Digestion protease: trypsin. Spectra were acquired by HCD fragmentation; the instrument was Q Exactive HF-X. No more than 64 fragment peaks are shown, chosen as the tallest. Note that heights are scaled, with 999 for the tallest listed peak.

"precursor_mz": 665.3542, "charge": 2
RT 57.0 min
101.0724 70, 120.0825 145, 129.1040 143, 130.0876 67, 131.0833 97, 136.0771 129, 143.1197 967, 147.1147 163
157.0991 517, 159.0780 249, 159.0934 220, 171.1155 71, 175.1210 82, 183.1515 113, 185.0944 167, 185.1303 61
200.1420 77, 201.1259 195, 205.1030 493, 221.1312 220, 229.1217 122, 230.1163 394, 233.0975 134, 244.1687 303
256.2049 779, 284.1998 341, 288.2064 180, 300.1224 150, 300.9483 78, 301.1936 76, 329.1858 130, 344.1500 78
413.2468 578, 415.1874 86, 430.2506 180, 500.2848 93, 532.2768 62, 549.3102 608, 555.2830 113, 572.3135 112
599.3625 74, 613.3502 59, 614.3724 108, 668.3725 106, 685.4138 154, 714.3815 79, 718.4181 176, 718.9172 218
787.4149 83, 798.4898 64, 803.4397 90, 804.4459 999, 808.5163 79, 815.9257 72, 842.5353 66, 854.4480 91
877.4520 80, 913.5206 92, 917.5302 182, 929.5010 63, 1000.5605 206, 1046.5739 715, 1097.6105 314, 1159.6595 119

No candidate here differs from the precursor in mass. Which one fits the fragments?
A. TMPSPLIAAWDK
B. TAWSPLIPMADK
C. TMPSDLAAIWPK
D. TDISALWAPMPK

C, that is, TMPSDLAAIWPK.

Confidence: 99%
Assignments: y1-H2O = 129.1040, y1-NH3 = 130.0876, y1 = 147.1147, imm(W) = 159.0934, a2 = 205.1030, b2 = 233.0975, y2 = 244.1687, PSD internal = 300.1224, y3 = 430.2506, y10++ = 549.3102, PSDLAA internal = 555.2830, y5 = 614.3724, y6 = 685.4138, y7 = 798.4898, y8 = 913.5206, y9 = 1000.5605, y10 = 1097.6105